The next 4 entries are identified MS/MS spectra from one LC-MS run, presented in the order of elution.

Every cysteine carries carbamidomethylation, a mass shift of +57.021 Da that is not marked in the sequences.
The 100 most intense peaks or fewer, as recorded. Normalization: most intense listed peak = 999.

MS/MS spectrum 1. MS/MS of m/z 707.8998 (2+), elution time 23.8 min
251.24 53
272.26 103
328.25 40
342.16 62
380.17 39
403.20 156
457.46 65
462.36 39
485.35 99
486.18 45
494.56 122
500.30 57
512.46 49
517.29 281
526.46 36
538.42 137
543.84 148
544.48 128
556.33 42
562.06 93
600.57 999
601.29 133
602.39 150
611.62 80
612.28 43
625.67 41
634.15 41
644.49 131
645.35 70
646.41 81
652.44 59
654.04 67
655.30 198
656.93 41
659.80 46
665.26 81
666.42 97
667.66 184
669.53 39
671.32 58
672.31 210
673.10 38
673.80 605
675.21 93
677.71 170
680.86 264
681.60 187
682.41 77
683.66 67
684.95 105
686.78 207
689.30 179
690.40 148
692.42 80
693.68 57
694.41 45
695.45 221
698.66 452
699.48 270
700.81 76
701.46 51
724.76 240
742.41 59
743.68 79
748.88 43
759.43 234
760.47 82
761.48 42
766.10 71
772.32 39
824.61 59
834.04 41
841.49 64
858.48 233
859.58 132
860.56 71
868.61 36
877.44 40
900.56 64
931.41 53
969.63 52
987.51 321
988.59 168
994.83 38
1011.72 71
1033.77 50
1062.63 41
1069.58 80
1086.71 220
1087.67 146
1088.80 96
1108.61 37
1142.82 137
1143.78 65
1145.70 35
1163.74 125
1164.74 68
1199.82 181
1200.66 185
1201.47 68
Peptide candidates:
1. TIIVEVNKNMPR picked at isotope +1 (prob. 99%)
Calculated monoisotopic mass: 1412.7810 Da | Explained intensity: 41%
Marked peaks:
272.26,y2
328.25,b3
403.20,y3
494.56,y8 2+
500.30,y4-NH3
517.29,y4
538.42,b5-H2O
543.84,y9 2+
556.33,b5
600.57,y10 2+
645.35,y5
655.30,b6
656.93,y11 2+
698.66,p-H2O 2+
742.41,y6-NH3
759.43,y6
760.47,y6 isotope
841.49,y7-NH3
858.48,y7
859.58,y7 isotope
987.51,y8
988.59,y8 isotope
1011.72,b9
1069.58,y9-NH3
1086.71,y9
1087.67,y9 isotope
1199.82,y10

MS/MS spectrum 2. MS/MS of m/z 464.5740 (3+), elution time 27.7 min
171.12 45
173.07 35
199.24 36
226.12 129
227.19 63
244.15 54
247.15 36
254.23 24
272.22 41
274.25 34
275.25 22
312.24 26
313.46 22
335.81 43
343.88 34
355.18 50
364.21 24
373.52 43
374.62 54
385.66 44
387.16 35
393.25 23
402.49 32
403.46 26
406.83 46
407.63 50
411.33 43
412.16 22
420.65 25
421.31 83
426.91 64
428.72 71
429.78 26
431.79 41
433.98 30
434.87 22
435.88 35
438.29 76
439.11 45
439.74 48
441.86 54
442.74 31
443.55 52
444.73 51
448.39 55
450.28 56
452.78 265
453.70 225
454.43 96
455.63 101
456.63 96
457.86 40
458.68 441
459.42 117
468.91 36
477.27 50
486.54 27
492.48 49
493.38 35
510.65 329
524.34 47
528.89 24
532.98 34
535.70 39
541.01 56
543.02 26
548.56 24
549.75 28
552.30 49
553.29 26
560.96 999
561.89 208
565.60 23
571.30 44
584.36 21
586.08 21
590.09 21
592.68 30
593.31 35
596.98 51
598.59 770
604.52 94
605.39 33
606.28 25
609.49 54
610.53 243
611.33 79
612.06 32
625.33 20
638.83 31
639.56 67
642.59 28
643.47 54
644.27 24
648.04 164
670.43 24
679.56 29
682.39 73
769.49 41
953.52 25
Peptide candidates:
1. N[+0.9840]GVTIHYNAFVR (prob. 98%)
Calculated monoisotopic mass: 1390.6993 Da | Mass error: +0.6 ppm | Explained intensity: 29%
Marked peaks:
173.07,b2
272.22,b3
274.25,y2
421.31,y3
458.68,p-H2O 3+
510.65,y8 2+
560.96,y9 2+
610.53,y10 2+

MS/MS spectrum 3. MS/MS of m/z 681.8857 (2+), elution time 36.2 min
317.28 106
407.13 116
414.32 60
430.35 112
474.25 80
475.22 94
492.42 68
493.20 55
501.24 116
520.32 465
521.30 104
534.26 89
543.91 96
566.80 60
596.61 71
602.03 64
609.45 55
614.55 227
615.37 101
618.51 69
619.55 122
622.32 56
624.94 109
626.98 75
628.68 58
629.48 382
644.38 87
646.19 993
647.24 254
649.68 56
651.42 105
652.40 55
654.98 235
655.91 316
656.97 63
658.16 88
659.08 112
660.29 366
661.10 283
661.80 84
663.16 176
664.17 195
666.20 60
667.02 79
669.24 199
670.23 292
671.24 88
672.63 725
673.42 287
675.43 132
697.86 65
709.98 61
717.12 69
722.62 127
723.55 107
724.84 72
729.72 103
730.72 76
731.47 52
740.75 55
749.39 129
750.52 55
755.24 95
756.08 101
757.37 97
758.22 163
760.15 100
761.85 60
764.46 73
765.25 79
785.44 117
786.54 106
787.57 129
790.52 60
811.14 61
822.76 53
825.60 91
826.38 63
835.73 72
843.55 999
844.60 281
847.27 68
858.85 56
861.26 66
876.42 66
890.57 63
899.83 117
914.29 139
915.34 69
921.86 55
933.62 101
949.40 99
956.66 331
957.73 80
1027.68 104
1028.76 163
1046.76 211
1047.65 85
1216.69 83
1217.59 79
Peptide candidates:
1. N[+0.9840]GYALGTALAIGLK (prob. 95%)
Calculated monoisotopic mass: 1361.7555 Da | Mass error: +1.0 ppm | Explained intensity: 34%
Marked peaks:
317.28,y3
407.13,b4
430.35,y4
520.32,b5
521.30,b5 isotope
614.55,y6
615.37,y6 isotope
660.29,b7-H2O
672.63,p-H2O 2+
731.47,b8-H2O
749.39,b8
750.52,b8 isotope
786.54,y8
825.60,y9-H2O
843.55,y9
844.60,y9 isotope
933.62,b10
956.66,y10
957.73,y10 isotope
1027.68,y11
1216.69,b13
1217.59,b13 isotope

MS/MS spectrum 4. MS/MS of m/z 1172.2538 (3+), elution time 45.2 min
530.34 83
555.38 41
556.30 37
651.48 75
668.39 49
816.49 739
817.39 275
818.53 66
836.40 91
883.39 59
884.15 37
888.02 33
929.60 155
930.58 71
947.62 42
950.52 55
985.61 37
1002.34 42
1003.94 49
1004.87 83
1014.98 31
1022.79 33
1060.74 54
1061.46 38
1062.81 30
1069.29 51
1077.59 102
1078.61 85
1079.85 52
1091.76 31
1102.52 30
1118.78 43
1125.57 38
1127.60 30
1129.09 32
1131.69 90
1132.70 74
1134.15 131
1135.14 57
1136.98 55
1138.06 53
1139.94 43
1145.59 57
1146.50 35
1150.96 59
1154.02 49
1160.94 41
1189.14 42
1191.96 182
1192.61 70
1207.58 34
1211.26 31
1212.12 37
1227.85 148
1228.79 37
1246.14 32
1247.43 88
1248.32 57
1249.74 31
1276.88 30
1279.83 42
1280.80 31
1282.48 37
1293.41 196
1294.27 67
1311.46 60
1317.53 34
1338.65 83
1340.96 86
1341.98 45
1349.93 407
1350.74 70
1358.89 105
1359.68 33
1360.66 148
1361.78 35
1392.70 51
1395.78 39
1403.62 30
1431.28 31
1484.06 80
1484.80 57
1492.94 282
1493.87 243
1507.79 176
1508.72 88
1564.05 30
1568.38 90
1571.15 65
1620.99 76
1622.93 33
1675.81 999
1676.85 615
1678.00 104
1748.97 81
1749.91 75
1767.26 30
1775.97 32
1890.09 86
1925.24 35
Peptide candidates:
1. ELMGVPDNYDILFLQGGGSTQFAMIPLNLMTK picked at isotope +1 (prob. 90%)
Calculated monoisotopic mass: 3512.7394 Da | Explained intensity: 52% | Protein: Phosphoserine aminotransferase (serC, A0AAC9W1M2) | Organism: Eubacterium limosum
Marked peaks:
530.34,b5
816.49,y7
817.39,y7 isotope
883.39,y17 2+
929.60,y8
930.58,y8 isotope
947.62,y18 2+
1060.74,y9
1077.59,y20 2+
1131.69,y10
1132.70,y10 isotope
1134.15,y21 2+
1191.96,b22 2+
1227.85,b23 2+
1247.43,b11
1293.41,b24 2+
1349.93,b25 2+
1360.66,b12
1361.78,b12 isotope
1492.94,y27 2+
1507.79,y13
1508.72,y13 isotope
1568.38,b29 2+
1675.81,b31-H2O 2+
1748.97,b15 or y17-NH3

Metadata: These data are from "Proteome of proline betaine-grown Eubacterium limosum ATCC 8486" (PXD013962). The sample was sourced from Eubacterium limosum. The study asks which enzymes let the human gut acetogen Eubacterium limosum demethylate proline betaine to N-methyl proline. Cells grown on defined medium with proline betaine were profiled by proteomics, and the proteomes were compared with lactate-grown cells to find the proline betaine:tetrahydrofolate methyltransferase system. Sample conditions: strain: ATCC 8486; material: cells; medium: defined medium with 50 mM proline betaine; treatment: growth substrate proline betaine. Protease: trypsin. Which instrument? Orbitrap Fusion. Expect fragment mass errors of up to 0.5 m/z.